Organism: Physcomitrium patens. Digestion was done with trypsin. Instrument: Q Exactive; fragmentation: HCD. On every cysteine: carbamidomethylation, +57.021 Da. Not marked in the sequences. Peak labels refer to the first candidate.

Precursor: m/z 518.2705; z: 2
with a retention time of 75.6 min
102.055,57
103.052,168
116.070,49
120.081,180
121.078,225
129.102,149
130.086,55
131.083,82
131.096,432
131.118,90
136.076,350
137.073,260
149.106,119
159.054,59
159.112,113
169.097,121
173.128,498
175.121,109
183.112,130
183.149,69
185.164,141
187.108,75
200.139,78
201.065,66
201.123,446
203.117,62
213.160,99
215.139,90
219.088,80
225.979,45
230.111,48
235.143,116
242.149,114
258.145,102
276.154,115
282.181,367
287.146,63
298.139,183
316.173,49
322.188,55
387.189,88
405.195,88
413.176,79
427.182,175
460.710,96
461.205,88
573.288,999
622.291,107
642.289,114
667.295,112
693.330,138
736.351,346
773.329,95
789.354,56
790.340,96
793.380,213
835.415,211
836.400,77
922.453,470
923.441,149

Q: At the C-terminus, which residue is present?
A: Lysine (K)

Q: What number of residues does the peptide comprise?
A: 9 residues.

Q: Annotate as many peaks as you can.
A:
y(5)+	573.288
a(2)+	173.128
y(8)+	922.453
b(2)+	201.123
b(3)-H2O+	282.181
Imm-Y	136.076
y(6)+	736.351
y(7)+	835.415
internal-PAE	298.139
internal-PAEE	427.182
y(1)-H2O+	129.102
b(2)-H2O+	183.112
internal-PA	169.097
y(2)+	276.154
internal-SV-CO	159.112
y(2)-H2O+	258.145
y(3)+	405.195
y(3)-H2O+	387.189
internal-SV	187.108
y(5)++	287.146
Imm-E	102.055
y(1)-NH3+	130.086
y(4)-NH3++	230.111

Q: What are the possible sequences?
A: ISVYPAEEK 99%

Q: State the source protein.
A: Large ribosomal subunit protein bL27c (LOC112295195, A9RNJ1), residues 124 to 132.

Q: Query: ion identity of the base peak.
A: The m/z 573.288 peak is y(5)+, meaning the last 5 residues (PAEEK), charge 1+.

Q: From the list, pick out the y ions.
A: y2, y3, y5, y6, y7 and y8.

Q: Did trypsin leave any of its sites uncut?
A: None present.